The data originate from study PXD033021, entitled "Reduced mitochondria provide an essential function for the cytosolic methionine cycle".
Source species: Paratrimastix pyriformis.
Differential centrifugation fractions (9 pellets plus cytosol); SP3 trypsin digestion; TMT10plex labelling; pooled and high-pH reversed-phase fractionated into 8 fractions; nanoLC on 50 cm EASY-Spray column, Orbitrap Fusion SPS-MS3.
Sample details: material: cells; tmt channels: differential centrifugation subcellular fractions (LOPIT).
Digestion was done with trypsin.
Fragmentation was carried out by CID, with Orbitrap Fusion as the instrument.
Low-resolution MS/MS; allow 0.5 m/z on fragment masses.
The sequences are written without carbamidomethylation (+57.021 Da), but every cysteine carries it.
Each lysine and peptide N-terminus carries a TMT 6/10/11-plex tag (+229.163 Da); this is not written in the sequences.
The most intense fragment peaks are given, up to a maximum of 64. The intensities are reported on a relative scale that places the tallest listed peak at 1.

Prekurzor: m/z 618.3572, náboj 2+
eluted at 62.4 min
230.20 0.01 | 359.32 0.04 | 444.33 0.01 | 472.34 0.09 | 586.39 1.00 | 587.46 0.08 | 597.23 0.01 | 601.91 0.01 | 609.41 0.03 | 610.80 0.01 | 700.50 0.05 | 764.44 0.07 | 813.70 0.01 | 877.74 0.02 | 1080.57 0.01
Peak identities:
- 764.44: y5+
- 877.74: y6+
- 472.34: b2+
- 587.46: b3+
- 444.33: a2+
- 609.41: p-H2O++
Call: ELDAMAK, probability 30%; else ELPGSM(ox)K, probability 25%
More than one peptide fits the precursor and some of the fragments.